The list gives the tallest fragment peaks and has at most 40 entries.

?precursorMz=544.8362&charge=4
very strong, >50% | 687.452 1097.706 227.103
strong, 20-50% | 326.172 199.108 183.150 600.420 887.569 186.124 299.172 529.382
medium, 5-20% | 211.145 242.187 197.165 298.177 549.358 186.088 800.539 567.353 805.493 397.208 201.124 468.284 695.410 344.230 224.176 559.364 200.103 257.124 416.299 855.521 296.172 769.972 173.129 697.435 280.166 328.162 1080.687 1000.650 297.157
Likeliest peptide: KLPEVAGAQGKPLSISALRLK
How sure: near certain
Elemental formula: C98H174N28O27
Theoretical neutral mass: 2175.3103 Da
Mass error: +2.5 ppm
Explained intensity: 94%
Backbone bonds with an ion: 13 of 20
Protein: Uncharacterized protein (NITMOv2_4475, A0A0K2GIZ3)
Location: 141-161
Species: Nitrospira moscoviensis
Neutral mass: 2175.316 Da
Stretches of unproven order: K1-L2, P3-E4, A8-K11, R19-K21
Assignments: LS-CO internal = 173.129 | LP-CO internal = 183.150 | QG internal = 186.088 | GK internal = 186.124 | PE-CO internal = 199.108 | AQ internal = 200.103 | LS internal = 201.124 | LP internal = 211.145 | b2-H2O = 224.176 | PE internal = 227.103 | b2 = 242.187 | GAQ internal = 257.124 | PLS-H2O internal = 280.166 | PLS internal = 298.177 | VAGA internal = 299.172 | PEV internal = 326.172 | AGAQ internal = 328.162 | y6++ = 344.230 | PEVA internal = 397.208 | y3 = 416.299 | b4 = 468.284 | y4 = 529.382 | y10++ = 549.358 | b5 = 567.353 | y5 = 600.420 | y6 = 687.452 | b7 = 695.410 | y13-NH3++ = 697.435 | y15++ = 769.972 | y7 = 800.539 | y16++ = 805.493 | y8 = 887.569 | y9 = 1000.650 | y10-NH3 = 1080.687 | y10 = 1097.706

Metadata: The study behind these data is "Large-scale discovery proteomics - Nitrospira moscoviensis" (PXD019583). Sampled organism(s): Nitrospira moscoviensis. Digestion was done with trypsin. The mass spectrometer used for acquisition was Q Exactive.